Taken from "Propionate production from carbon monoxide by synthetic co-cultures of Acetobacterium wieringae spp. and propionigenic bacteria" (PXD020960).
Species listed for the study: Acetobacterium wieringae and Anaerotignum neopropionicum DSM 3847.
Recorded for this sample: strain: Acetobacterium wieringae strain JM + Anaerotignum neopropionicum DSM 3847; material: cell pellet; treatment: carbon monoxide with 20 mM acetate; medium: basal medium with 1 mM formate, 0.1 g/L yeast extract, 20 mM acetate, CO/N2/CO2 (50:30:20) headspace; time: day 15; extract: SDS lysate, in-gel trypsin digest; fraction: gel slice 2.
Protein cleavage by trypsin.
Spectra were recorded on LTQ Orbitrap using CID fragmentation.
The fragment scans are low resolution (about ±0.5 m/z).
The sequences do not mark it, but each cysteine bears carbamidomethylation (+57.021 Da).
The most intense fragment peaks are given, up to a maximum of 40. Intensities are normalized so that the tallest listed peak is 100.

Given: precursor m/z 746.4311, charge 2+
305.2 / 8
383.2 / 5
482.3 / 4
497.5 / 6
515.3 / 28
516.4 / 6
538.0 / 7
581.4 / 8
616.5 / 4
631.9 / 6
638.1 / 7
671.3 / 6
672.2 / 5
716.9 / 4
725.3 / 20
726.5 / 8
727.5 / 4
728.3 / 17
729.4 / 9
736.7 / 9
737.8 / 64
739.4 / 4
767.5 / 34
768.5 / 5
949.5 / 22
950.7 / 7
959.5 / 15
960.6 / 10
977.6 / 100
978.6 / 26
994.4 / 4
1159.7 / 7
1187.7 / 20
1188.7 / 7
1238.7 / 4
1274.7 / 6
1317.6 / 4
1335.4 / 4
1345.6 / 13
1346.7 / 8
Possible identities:
#1 RPEVVGEPLPLSAK	99%
PTMs: none
Chemical formula: C67H114N18O20
Error: +1.3 ppm
Backbone bonds with an ion: 9 of 13
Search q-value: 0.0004
Species: Anaerotignum neopropionicum
Residues the ladder does not order: R1-P2, G6-E7, P8-L9, P10-L11
Peak assignments:
  305.2 y3
  383.2 b3
  482.3 b4
  515.3 y5
  516.4 y5 13C
  581.4 b5
  725.3 y7
  726.5 y7 13C
  737.8 prec-H2O++
  739.4 a7
  767.5 b7
  768.5 b7 13C
  949.5 a9
  959.5 b9-H2O
  977.6 b9
  978.6 b9 13C
  1159.7 a11
  1187.7 b11
  1188.7 b11 13C
  1238.7 y12
  1274.7 b12
  1345.6 b13
  1346.7 b13 13C